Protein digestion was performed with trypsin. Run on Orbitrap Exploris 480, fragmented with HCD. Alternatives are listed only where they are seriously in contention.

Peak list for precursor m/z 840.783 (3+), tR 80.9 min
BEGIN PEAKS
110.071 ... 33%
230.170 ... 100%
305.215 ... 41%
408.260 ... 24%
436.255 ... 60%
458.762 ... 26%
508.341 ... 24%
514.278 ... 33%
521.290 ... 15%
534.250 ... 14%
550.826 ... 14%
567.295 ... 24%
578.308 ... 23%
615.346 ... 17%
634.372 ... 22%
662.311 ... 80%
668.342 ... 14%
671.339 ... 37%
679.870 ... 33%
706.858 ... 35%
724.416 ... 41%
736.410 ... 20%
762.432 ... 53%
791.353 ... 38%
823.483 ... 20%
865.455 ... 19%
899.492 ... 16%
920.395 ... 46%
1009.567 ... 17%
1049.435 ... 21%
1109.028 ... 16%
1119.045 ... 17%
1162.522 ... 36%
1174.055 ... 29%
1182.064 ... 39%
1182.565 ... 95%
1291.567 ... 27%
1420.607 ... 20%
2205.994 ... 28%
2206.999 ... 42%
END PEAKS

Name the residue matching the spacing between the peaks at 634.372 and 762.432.
Peak-to-peak difference 128.060; matches glutamine (Q), residue mass 128.059.

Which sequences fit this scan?
[TMTpro]-DTIQHQQGEAVWVSEGK[TMTpro] (99%)

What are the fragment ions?
110.07 = immonium H, 305.22 = tag ion, 508.34 = y2, 514.28 = b6^2+, 521.29 = b2, 578.31 = b7^2+, 634.37 = b3, 671.34 = b9^2+, 706.86 = b10^2+, 724.42 = y4, 762.43 = b4, 823.48 = y5, 899.49 = b5, 1009.57 = y6

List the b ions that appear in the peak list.
b2, b3, b4, b5, b6, b7, b9 and b10.

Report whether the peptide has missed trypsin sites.
Zero missed sites.

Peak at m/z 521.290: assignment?
m/z 521.290 represents b2, namely the first 2 residues (DT), charge 1+.

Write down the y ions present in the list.
y2, y4, y5 and y6.